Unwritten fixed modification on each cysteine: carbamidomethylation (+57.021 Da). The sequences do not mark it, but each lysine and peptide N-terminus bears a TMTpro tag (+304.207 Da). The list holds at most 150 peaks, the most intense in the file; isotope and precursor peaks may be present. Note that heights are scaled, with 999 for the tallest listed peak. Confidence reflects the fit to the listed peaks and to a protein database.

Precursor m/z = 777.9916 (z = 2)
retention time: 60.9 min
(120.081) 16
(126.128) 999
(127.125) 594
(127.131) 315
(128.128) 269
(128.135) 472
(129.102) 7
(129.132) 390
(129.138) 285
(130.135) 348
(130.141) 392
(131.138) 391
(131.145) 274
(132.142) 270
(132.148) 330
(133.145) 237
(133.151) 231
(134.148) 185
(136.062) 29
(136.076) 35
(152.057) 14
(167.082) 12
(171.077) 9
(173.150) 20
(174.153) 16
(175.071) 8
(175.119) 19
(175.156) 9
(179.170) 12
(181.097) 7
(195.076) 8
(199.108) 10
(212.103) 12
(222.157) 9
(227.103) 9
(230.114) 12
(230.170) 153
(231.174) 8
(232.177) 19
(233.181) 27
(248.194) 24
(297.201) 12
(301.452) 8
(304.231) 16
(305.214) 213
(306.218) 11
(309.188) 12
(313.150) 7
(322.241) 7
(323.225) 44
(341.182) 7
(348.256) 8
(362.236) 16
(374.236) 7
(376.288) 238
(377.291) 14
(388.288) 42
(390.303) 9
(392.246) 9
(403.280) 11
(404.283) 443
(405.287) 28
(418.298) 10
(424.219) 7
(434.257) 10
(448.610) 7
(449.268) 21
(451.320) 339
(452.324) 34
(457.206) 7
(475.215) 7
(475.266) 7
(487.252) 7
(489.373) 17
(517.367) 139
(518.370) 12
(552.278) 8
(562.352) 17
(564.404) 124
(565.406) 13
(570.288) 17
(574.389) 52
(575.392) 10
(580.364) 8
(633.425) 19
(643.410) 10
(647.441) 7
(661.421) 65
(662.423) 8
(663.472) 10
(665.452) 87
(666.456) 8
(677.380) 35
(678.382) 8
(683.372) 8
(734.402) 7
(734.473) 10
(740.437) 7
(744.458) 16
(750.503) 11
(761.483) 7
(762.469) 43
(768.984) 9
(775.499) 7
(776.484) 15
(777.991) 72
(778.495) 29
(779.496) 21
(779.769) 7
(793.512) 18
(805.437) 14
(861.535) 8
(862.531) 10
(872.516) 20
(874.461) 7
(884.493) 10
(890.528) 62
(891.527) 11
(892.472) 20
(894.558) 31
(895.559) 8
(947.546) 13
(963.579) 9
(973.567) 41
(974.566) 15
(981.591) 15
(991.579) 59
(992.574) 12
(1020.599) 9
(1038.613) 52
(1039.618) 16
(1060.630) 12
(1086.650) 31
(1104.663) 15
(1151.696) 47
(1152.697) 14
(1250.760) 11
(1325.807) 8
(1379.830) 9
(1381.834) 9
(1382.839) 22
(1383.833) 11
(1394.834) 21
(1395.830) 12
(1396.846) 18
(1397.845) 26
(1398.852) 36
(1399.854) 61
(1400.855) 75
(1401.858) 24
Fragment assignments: reporter ion = 126.13, reporter ion = 127.13, reporter ion = 127.13, reporter ion = 128.13, reporter ion = 128.14, reporter ion = 129.13, reporter ion = 129.14, reporter ion = 130.14, reporter ion = 130.14, reporter ion = 131.14, reporter ion = 131.15, reporter ion = 132.14, reporter ion = 132.15, reporter ion = 133.15, reporter ion = 133.15, reporter ion = 134.15, TQ-H2O internal = 212.10, TQ internal = 230.11, tag ion = 305.21, tag ion 13C = 306.22, a1 = 376.29, a1 13C = 377.29, b1 = 404.28, b1 13C = 405.29, y1 = 451.32, y1 13C = 452.32, a2 = 489.37, b2 = 517.37, b2 13C = 518.37, y2 = 564.40, y2 13C = 565.41, b3 = 574.39, b3 13C = 575.39, a4 = 633.43, b4-H2O = 643.41, y3-H2O = 647.44, b4 = 661.42, b4 13C = 662.42, y3 = 665.45, y3 13C = 666.46, a5 = 734.47, b5-H2O = 744.46, b5 = 762.47, prec-H2O^2 = 768.98, y4-H2O = 775.50, prec^2 = 777.99, prec^2 13C = 778.50, y4 = 793.51, a6 = 862.53, b6-H2O = 872.52, b6 = 890.53, b6 13C = 891.53, y5 = 894.56, y5 13C = 895.56, y6-H2O = 963.58, b7-H2O = 973.57, b7-H2O 13C = 974.57, y6 = 981.59, b7 = 991.58, b7 13C = 992.57, y7-H2O = 1020.60, y7 = 1038.61, y7 13C = 1039.62, b8-H2O = 1086.65, b8 = 1104.66, y8 = 1151.70, y8 13C = 1152.70
Likeliest peptide: VIGSTQTIK
Confidence in the match: very strong
Modifications: only the fixed ones
Molecular formula: C57[13C]14H125N13[15N]4O20
Monoisotopic mass: 1553.9638 Da
Precursor error: +3.1 ppm
Backbone bonds with an ion: 8 of 8
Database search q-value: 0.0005
Protein's organism: Mus musculus
Precursor neutral mass: 1553.969 Da
Residues the ladder does not order: none

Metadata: The biological material was derived from Mus musculus. Conditions of this sample: run type: fraction series; material: leukemia cells from xenograft; health: CRLF2-rearranged Ph-like B-cell acute lymphoblastic leukemia; treatment: ruxolitinib in vivo; extract: TiO2 phosphopeptide enrichment; mixed channels: ruxolitinib 0, 3, 7, 28, 56 days in two xenograft models; fraction: 15. Digestion: trypsin. Spectra from Q Exactive HF, fragmentation method HCD.